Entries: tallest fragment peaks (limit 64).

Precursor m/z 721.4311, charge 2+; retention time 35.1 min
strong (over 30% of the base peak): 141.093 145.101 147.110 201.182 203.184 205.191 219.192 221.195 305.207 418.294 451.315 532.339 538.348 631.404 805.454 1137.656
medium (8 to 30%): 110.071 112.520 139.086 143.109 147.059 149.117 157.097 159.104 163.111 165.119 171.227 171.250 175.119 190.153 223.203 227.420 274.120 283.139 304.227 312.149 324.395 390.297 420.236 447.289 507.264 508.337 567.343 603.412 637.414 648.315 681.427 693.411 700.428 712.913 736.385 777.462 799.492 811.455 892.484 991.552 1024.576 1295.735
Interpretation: [+304.2054]-LNVC[+71.0371]VSK[+304.2054] (good, 90%)
Modifications: an iTRAQ 8-plex tag on the N-terminus, propionamide on C4 and an iTRAQ 8-plex tag on K7
Formula: C49[13C]14H112N16[15N]2O17S
Monoisotopic mass: 1440.8584 Da
Intensity explained: 28%
Bond coverage: 6 of 6
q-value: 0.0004
Measured neutral mass: 1440.848 Da
Marked peaks:
- y1, 451.315
- y2, 538.348
- y3, 637.414
- y4, 811.455
- y6, 1024.576
- b1, 418.294
- b2, 532.339
- b3, 631.404
- b4, 805.454
- b6, 991.552
- a1, 390.297
- a3, 603.412
- precursor-NH3^2+, 712.913

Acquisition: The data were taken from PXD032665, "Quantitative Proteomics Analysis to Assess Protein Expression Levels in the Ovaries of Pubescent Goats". Sample species: Capra hircus. Conditions of this sample: strain: Anhui white goat; material: ovary; itraq mix: prepubertal and pubertal ovaries. Cleavage enzyme: trypsin. The mass spectrometer was Q Exactive HF.